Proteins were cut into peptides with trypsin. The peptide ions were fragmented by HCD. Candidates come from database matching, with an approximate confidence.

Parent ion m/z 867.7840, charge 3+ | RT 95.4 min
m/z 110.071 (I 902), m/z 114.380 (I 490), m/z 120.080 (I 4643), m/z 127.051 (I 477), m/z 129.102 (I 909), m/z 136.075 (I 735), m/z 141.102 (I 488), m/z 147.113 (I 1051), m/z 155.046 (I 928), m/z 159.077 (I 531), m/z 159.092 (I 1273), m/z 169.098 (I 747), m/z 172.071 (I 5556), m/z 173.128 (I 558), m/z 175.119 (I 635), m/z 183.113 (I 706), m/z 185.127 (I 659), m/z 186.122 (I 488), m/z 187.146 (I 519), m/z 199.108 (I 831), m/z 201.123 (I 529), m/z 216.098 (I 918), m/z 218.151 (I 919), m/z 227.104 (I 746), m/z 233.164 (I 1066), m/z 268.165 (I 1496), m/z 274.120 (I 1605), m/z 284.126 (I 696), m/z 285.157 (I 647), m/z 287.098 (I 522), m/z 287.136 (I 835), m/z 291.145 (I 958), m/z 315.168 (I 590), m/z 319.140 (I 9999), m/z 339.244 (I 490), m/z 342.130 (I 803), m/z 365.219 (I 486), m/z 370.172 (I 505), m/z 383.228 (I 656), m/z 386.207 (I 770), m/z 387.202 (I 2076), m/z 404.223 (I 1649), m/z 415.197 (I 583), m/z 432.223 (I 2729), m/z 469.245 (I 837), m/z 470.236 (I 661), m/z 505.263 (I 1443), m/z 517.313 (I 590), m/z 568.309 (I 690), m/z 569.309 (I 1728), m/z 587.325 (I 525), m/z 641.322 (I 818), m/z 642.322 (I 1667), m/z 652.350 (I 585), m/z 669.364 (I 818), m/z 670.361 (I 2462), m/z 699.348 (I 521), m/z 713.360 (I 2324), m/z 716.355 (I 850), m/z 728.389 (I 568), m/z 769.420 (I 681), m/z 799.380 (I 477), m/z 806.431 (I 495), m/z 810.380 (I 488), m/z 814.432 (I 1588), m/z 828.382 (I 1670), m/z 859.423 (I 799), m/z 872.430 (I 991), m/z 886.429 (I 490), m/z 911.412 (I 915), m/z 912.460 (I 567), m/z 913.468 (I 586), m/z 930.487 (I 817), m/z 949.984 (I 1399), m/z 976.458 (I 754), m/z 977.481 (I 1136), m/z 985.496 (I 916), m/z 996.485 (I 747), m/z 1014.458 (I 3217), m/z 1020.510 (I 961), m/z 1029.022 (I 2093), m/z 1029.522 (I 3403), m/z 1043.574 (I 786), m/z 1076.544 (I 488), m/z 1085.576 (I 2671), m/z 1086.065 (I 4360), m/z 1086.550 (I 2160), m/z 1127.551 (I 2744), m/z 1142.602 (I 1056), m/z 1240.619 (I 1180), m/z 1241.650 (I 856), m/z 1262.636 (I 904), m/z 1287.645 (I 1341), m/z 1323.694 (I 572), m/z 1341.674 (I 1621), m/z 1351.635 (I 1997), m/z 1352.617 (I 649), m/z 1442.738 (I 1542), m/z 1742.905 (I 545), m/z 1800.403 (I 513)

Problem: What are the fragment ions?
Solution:
147.113: y1
218.151: y2
505.263: y5
642.322: y6
713.360: y7
828.382: y8
1014.458: y9
1127.551: y10
1240.619: y11
1341.674: y12
1442.738: y13
814.432: y14²⁺
1742.905: y15
949.984: y17²⁺
985.496: y18²⁺
1029.022: y19²⁺
1085.576: y20²⁺
172.071: b2
319.140: b3
432.223: b4
129.102: y1-H2O
201.123: y2-NH3
386.207: y4-H2O
810.380: y8-H2O
1323.694: y12-H2O
912.460: y16-H2O²⁺
1020.510: y19-NH3²⁺
1076.544: y20-H2O²⁺
155.046: b2-NH3
415.197: b4-NH3
1142.602: b11-NH3
291.145: a3
159.077: int SA
216.098: int SAG
315.168: int SAGV
110.071: immonium H
120.080: immonium F
159.092: immonium W
1029.522: y19²⁺+i

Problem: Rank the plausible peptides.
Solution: GNFILSAGVDK[Carbamidomethyl]TTIIWDAHTGEAK
Est. probability: 0.85
Close rivals: GNFILSAGVD[Carbamidomethyl]KTTIIWDAHTGEAK [0.05]
The doubt is over which residue is modified.

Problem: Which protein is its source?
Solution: F-box-like/WD repeat-containing protein TBL1XR1 (Tbl1xr1, Q8BHJ5), residues 278 to 301.

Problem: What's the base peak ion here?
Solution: It is b3 at m/z 319.140: the first 3 residues (GNF), charge 1+.

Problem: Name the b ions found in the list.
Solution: b2, b3 and b4.